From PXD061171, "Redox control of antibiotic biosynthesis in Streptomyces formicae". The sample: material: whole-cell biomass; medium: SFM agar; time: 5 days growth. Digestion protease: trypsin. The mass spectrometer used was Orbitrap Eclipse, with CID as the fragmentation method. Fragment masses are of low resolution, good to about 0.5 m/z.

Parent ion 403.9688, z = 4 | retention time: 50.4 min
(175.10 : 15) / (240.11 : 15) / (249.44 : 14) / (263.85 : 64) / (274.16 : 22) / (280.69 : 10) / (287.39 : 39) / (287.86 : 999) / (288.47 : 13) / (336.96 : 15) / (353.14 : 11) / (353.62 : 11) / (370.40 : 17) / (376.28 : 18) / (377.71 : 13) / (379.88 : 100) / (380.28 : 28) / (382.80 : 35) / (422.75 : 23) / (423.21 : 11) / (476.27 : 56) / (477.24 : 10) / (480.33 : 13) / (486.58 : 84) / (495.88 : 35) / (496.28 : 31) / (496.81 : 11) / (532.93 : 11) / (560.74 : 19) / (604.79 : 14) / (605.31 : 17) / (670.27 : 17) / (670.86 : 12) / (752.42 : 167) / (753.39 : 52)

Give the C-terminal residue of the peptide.
It is arginine (R).

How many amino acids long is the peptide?
The peptide has 10 residues.

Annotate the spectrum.
- y2, 274.16
- y4, 476.27
- y5, 605.31
- y6, 752.42
- b4^3+, 287.86
- b6^3+, 379.88
- b5-H2O^2+, 495.88
- y4 M+1, 477.24
- y6 M+1, 753.39

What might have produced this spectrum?
(+304.21)-RREDFEAMVR
Estimated probability: 99%

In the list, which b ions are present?
b4 and b6.

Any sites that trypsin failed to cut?
2 found, after R1 and R2.

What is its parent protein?
Antibiotic biosynthesis monooxygenase domain protein (KY5_6673, A0A291QJ06), residues 67 to 76.